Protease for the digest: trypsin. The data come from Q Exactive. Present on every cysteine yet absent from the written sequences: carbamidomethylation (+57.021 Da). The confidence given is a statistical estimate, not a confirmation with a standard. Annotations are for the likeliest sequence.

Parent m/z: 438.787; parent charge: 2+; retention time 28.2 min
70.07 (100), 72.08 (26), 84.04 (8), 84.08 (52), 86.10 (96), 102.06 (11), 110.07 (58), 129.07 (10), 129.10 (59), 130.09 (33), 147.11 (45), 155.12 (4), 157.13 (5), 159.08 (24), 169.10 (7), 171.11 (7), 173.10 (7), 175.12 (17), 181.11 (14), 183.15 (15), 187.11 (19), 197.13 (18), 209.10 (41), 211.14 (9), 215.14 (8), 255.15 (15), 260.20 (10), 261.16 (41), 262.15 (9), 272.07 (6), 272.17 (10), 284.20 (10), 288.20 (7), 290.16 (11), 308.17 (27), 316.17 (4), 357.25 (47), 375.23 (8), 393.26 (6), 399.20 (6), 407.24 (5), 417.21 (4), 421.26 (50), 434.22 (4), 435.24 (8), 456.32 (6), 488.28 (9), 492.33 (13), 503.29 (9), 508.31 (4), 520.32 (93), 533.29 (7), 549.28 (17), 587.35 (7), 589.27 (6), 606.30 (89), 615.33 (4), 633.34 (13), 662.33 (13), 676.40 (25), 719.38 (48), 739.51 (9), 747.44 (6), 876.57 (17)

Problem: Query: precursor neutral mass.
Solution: 875.559 Da, where the mass equals 2 times (m/z − 1.00728).

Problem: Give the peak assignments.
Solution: P immonium = 70.07, V immonium = 72.08, K-NH3 immonium = 84.08, L/I immonium = 86.10, H immonium = 110.07, y1-H2O = 129.10, y1-NH3 = 130.09, y1 = 147.11, internal AV = 171.11, a2 = 181.11, internal PI-CO = 183.15, internal VP = 197.13, b2 = 209.10, internal PI = 211.14, y2 = 260.20, internal AVI = 284.20, b3-H2O = 290.16, b3 = 308.17, y3 = 357.25, a4 = 393.26, b4 = 421.26, y4 = 456.32, a5 = 492.33, b5 = 520.32, y7 = 739.51, prec = 876.57

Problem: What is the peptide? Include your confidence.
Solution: HAVIVPIK
Posterior probability: 99%
Other contenders: n/a

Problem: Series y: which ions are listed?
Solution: y1, y2, y3, y4 and y7.

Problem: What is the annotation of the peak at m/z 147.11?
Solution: The peak at m/z 147.11 is y1: the last residue (K), charge 1+.

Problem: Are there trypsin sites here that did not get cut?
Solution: No missed sites.

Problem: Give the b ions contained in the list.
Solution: b2, b3, b4 and b5.